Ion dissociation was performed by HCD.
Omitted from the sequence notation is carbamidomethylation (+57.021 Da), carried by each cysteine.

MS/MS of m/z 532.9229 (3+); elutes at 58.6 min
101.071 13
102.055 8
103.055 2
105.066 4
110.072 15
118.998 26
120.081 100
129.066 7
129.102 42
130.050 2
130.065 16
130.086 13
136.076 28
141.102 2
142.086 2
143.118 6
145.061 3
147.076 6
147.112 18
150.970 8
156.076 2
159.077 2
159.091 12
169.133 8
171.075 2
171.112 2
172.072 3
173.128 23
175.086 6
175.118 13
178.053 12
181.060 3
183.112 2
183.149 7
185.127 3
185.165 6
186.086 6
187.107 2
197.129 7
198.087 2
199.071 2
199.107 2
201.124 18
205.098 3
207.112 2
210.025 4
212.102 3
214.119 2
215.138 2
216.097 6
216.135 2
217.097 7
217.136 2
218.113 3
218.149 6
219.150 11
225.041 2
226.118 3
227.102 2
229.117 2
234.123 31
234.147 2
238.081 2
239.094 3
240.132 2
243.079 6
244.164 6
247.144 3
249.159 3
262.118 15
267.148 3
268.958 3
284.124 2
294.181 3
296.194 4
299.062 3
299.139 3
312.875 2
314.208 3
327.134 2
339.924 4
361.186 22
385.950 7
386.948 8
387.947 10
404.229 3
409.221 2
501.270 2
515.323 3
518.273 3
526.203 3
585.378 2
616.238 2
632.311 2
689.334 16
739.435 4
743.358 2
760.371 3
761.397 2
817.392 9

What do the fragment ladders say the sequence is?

The precursor ion (m/z 532.9229, charge 3+) has a neutral mass of 1595.747 Da.

y ions in order from the C-terminus, measured from water plus a proton (19.018):
y1 147.112: +128.094 = K
y2 218.149: +71.037 = A
y3 404.229: +186.080 = W
y4 518.273: +114.044 = N
y5 632.311: +114.038 = N
y6 689.334: +57.023 = G
y7 760.371: +71.037 = A
y8 817.392: +57.021 = G
Last y ion to MH+: 779.36 = a gap (residues unknown)

Take a proton (1.007) as the start and read the b series from the N-terminus:
b2 262.118: +261.111 = maybe F + N; order not shown
b3 361.186: +99.068 = V

The complement of y 817.392 lies 419.18 from b 361.186: a gap (residues unknown)

Partial sequence: <261.111>V<419.18>GAGNNWAK.

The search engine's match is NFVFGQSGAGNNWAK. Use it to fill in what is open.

261.111: NF, 261.111 by calculation
419.18: FGQS, 419.180 by calculation
Its calculated mass is 1595.748 Da, and the precursor gives 1595.747.

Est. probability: 99%
Peak labels: 101.07 [immonium Q], 120.08 [immonium F], 129.10 [y1-H2O], 130.09 [y1-NH3], 147.11 [y1], 159.09 [immonium W], 186.09 [int GAG], 198.09 [int SGA-H2O], 201.12 [y2-NH3], 216.10 [int SGA], 218.15 [y2], 234.12 [a2], 262.12 [b2], 361.19 [b3], 404.23 [y3], 518.27 [y4], 632.31 [y5], 689.33 [y6], 760.37 [y7], 817.39 [y8]